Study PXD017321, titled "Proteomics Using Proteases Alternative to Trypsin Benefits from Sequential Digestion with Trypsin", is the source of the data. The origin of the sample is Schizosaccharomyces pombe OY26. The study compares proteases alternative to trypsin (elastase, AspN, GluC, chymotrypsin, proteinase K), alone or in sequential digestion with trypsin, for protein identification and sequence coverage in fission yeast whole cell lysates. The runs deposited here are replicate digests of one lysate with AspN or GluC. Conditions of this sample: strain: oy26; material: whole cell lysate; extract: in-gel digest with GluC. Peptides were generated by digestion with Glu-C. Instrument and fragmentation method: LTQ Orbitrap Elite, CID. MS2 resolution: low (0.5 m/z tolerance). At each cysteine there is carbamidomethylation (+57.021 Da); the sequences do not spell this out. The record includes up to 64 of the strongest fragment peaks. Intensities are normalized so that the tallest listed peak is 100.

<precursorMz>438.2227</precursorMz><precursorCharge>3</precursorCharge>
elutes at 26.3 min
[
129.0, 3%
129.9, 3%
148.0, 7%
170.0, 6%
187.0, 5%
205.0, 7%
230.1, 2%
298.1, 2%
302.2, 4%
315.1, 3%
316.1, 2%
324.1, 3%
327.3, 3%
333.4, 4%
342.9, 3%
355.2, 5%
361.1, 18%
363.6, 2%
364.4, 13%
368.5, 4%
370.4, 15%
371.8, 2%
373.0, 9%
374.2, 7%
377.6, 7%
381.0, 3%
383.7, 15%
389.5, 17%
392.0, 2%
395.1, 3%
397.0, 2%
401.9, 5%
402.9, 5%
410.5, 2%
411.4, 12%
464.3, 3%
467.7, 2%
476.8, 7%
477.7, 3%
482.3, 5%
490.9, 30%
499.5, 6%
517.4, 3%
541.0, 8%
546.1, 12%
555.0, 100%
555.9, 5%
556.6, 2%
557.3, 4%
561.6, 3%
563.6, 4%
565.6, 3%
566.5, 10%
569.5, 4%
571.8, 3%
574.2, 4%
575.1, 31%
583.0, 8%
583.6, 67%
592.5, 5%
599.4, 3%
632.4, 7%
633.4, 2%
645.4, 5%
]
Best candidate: AVRHTRQMQGE
Certainty: very strong, 99%
Modified residues: none
Theoretical neutral mass: 1311.6466 Da
Backbone bonds with an ion: 5 of 10
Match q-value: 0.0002
From protein: Probable pyridoxal 5'-phosphate synthase subunit PDX1 (snz1, O14027)
Location: 162-172
Observed mass: 1311.646 Da
Residues whose order the peaks leave open: A1-R3, H4-R6, Q7-M8
Fragment assignments: y1 = 148.0, b3 = 327.3, b6++ = 361.1, b9+++ = 370.4, b10+++ = 389.5, b8++ = 490.9, b9++ = 555.0, b10++ = 583.6